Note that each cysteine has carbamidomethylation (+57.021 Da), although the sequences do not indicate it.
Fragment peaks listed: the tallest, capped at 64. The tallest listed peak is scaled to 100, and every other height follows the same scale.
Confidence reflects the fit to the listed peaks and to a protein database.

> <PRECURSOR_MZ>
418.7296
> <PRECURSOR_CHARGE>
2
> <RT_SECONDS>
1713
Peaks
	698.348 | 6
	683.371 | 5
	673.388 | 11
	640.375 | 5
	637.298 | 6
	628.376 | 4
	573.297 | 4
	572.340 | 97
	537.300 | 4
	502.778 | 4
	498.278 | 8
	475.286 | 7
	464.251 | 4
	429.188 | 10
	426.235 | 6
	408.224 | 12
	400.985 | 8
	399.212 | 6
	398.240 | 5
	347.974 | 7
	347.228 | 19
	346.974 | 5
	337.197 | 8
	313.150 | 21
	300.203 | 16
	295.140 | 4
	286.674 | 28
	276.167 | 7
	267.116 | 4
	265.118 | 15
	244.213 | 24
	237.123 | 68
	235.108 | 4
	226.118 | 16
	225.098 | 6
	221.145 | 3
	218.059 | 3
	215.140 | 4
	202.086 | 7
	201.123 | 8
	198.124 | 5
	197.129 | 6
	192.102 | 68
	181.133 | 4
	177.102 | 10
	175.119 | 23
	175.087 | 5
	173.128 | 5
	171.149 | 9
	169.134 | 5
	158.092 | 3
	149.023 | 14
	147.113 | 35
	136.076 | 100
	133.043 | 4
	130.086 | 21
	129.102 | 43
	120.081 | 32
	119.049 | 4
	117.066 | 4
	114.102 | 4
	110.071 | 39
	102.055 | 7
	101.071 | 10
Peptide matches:
1. YTPQSIK (near certain)
Modified residues: none
Elemental formula: C38H61N9O12
Theoretical neutral mass: 835.4440 Da
Matched intensity: 56%
Backbone bonds with an ion: 5 of 6
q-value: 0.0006
Measured neutral mass: 835.445 Da
Order not fixed by the main ion series: S5-I6
Annotated peaks: {"y1": 147.113, "y3": 347.228, "y4": 475.286, "y5": 572.340, "y5^2": 286.674, "y6": 673.388, "y6^2": 337.197, "b2": 265.118, "y1-H2O": 129.102, "y1-NH3": 130.086, "a2": 237.123, "internal SI-CO": 173.128, "internal PQ-CO": 198.124, "internal SI": 201.123, "internal PQ": 226.118, "internal PQS-H2O": 295.140, "internal PQS": 313.150, "internal PQSI": 426.235, "imm Q": 101.071, "imm Y": 136.076}

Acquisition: organism=Entamoeba histolytica HM-1:IMSS. Sample details: strain: HM-1:IMSS; material: trophozoites; genotype: empty vector (pEhEx-HA mock); treatment: DSP crosslinking; medium: BIS medium; extract: anti-HA co-immunoprecipitation eluate. Digestion of the proteins employed trypsin. The experiment used Orbitrap Fusion Lumos as its mass spectrometer.